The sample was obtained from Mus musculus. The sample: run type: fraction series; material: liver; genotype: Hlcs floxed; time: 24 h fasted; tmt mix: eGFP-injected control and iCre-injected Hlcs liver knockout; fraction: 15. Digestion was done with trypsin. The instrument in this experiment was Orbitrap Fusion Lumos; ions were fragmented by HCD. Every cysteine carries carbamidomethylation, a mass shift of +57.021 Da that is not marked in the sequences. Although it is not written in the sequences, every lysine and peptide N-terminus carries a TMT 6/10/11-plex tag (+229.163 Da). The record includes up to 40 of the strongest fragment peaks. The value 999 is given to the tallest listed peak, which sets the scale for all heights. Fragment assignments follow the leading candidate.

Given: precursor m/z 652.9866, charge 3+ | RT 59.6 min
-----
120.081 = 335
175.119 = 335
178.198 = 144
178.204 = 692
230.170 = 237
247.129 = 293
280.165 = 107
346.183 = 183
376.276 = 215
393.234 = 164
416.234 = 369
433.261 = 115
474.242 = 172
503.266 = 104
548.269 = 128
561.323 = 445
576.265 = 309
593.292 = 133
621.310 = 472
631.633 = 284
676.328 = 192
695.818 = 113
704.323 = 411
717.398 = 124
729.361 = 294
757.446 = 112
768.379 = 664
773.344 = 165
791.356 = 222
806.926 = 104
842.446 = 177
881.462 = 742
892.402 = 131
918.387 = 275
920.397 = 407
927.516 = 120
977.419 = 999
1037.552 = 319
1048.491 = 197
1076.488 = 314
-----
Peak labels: y1+ +R at 175.119; y3+ +GN at 346.183; y4+ +Q at 474.242; y5+ +F at 621.310; y6+ +F at 768.379; y7+ +L at 881.462; y9+ +GV at 1037.552; b2+ +GE at 416.234; b3+ +C at 576.265; b4+ +Q at 704.323; b5+ +S at 791.356; b6+ +E at 920.397; b7+ +G at 977.419; b8+ +V at 1076.488; b5-H2O+ at 773.344; a3+ at 548.269; a4+ at 676.328; a6+ at 892.402; a8+ at 1048.491; imm F at 120.081; intact tag at 230.170
Top candidate: GECQSEGVLFFQGNR, very strong, 99%
Chemical formula: C81[13C]4H130N23[15N]O27S | Calculated mass: 1955.9363 Da | Error: +0.9 ppm | Intensity explained: 65% | Bonds covered: 12 of 14 | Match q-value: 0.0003 | Measured neutral mass: 1955.938 Da | Stretches of unproven order: G1-E2, G13-N14